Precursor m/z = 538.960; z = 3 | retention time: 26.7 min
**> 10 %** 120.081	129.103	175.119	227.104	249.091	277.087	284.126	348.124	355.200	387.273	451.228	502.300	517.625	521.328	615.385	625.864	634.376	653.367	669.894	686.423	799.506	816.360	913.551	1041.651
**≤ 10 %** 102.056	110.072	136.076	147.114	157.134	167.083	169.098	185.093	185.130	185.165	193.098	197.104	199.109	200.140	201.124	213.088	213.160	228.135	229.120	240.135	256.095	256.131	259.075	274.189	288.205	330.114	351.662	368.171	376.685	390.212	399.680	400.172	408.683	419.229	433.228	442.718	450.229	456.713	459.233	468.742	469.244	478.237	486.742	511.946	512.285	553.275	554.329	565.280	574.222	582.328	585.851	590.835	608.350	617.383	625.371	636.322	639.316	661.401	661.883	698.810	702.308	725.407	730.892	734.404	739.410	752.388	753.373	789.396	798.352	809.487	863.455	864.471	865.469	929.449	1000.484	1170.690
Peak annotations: E immonium = 102.06; int LA-28 = 157.13; int AP = 169.10; y1 = 175.12; int LA = 185.13; int LV-28 = 185.17; int PE-28 = 199.11; int NL-28 = 200.14; int LD-28 = 201.12; b2-64 = 213.09; int LV = 213.16; int PE = 227.10; int NL = 228.14; int LD = 229.12; a2 = 249.09; b2-18 = 259.08; y2 = 274.19; b2 = 277.09; b3-64 = 284.13; b3-18 = 330.11; b3 = 348.12; b6(2+) = 351.66; int PEK = 355.20; y3 = 387.27; b7-18(2+) = 399.68; b7-17(2+) = 400.17; b7(2+) = 408.68; b8-17(2+) = 456.71; int PEKN = 469.24; y4 = 502.30; precursor-64(3+) = 517.63; y9(2+) = 521.33; b5 = 574.22; int PEKNL = 582.33; y10(2+) = 585.85; y5 = 615.39; y11-18(2+) = 625.37; y11-17(2+) = 625.86; y11(2+) = 634.38; int PEKNLA = 653.37; y12(2+) = 669.89; y6 = 686.42; y13-18(2+) = 725.41; b7-18 = 798.35; y7 = 799.51; b7 = 816.36; y8 = 913.55; b8 = 929.45; b9 = 1000.48; y9 = 1041.65; y10 = 1170.69
Best hit: M(+15.99)EAPEKNLALDLVR
Match probability: 99%
Other possibilities: -
Modified residues: oxidation on M1
Molecular formula: C69H119N19O23S
Calculated monoisotopic mass: 1613.8447 Da
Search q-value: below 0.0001
Protein match: Fructose-1,6-bisphosphatase (glpX, Q72BU5)
Protein positions: 1-14
Protein's organism: Nitratidesulfovibrio vulgaris
Neutral mass: 1613.858 Da

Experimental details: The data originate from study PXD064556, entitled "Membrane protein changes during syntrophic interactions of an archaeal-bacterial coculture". Species listed for the study: Nitratidesulfovibrio vulgaris str. Hildenborough and Methanococcus maripaludis S2. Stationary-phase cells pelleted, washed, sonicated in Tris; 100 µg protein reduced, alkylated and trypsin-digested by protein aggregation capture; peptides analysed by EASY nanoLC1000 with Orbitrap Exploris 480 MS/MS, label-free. The sample: material: whole cells; medium: CCMA medium, anaerobic, 37 °C; time: stationary phase. Peptides were generated by digestion with trypsin. The spectra come from Orbitrap Exploris 480, and fragmentation was by HCD.